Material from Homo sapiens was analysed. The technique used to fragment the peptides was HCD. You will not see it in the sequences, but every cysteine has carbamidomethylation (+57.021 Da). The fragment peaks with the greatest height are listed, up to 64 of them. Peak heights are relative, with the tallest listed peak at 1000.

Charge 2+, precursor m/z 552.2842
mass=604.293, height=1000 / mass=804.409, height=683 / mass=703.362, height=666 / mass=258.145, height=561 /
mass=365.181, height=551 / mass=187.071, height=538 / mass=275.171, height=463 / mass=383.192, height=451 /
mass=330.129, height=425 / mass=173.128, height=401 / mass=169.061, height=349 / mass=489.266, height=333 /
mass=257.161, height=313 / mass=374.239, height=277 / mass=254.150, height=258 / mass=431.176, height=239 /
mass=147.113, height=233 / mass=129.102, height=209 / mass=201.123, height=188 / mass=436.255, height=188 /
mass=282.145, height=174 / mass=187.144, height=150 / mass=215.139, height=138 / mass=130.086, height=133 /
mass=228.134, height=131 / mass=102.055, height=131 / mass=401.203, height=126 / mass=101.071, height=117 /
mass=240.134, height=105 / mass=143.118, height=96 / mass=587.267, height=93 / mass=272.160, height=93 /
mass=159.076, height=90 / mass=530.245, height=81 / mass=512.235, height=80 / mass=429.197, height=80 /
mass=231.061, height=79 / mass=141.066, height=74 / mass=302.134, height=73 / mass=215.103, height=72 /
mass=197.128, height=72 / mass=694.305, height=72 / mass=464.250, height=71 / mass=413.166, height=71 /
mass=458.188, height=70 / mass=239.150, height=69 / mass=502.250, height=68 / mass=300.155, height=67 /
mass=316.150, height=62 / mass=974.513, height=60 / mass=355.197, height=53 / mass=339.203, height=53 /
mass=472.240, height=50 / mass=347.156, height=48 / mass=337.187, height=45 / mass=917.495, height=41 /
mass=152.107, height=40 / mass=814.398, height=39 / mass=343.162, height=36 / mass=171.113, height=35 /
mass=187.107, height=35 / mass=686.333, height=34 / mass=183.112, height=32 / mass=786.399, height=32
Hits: {"EGLTVDDVQK": "firm"}
Molecular formula: C46H78N12O19
Error: +2.9 ppm
Source protein: Succinyl-CoA:3-ketoacid coenzyme A transferase 1, mitochondrial (OXCT1, P55809)
What each peak is:
imm Q 101.071
a1 102.055
y1-H2O 129.102
y1-NH3 130.086
internal GL-CO 143.118
y1 147.113
a2 159.076
b2-H2O 169.061
internal GL 171.113
internal TV-CO 173.128
internal TV-H2O 183.112
b2 187.071
internal VD-CO 187.107
internal LT-CO 187.144
internal LT-H2O 197.128
internal TV 201.123
internal VD 215.103
internal LT 215.139
internal VQ 228.134
internal DD 231.061
y2-H2O 257.161
y2-NH3 258.145
a3 272.160
y2 275.171
b3-H2O 282.145
b3 300.155
internal TVD 316.150
internal VDD 330.129
internal DVQ 343.162
y3 374.239
b4-H2O 383.192
b4 401.203
internal VDDV 429.197
internal TVDD 431.176
internal DDVQ 458.188
y4-NH3 472.240
y4 489.266
y5-NH3 587.267
y5 604.293
y6-NH3 686.333
y6 703.362
y7-H2O 786.399
y7 804.409
y8 917.495
y9 974.513